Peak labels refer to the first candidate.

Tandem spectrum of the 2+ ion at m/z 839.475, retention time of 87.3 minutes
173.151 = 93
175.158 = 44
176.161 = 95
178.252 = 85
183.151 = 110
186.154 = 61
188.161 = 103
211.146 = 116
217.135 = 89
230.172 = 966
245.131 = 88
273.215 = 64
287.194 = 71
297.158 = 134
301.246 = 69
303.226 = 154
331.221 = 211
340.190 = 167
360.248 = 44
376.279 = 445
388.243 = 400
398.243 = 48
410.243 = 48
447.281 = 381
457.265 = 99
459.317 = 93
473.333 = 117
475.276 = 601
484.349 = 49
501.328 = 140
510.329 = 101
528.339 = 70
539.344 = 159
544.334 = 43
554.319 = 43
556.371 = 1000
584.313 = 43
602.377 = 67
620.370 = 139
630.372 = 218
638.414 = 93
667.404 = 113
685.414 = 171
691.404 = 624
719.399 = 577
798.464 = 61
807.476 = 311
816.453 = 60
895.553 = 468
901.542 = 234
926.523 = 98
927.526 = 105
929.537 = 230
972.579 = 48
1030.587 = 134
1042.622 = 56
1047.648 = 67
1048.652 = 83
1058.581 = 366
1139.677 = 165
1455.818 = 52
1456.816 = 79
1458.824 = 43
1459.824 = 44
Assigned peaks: 376.28 y1, 620.37 y3, 331.22 b1, 388.24 b2, 475.28 b3, 719.40 b5, 816.45 b6, 929.54 b7, 1058.58 b8, 459.32 y2-CH4SO, 556.37 y3-CH4SO, 685.41 y4-CH4SO, 895.55 y6-CH4SO, 1042.62 y7-CH4SO, 1139.68 y8-CH4SO, 457.27 b3-H2O, 554.32 b4-H2O, 303.23 a1, 360.25 a2, 447.28 a3, 691.40 a5, 901.54 a7, 1030.59 a8, 807.48 prec-CH4SO^2, 340.19 PLE internal, 584.31 PFPLE internal, 230.17 tag ion
Rank 1: [+229.1629]-TGSPFPLEPM[+15.9949]K[+229.1629] (confidence 0.99)
Chemical formula: C71[13C]8H126N14[15N]2O21S
Theoretical neutral mass: 1676.9213 Da
Cleavages seen: 8 of 10
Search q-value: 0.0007
Source protein: Pyruvate, phosphate dikinase (Dhaf_4251, B8FUI7)
Precursor neutral mass: 1676.935 Da
Residues the ladder does not order: P4-F5, P9-M10

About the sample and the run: Sample origin: Desulfitobacterium hafniense DCB-2. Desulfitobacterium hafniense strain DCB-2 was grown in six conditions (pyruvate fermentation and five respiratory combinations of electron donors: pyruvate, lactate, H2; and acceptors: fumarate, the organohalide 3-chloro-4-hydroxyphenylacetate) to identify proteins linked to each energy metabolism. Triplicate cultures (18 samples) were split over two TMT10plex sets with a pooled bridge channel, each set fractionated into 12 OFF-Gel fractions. Sample details: strain: DCB-2; material: cells; extract: OFF-Gel peptide fraction; fraction: 07. The proteins were cleaved with trypsin. The peptide ions were fragmented by HCD; the mass spectrometer was Orbitrap Fusion Lumos.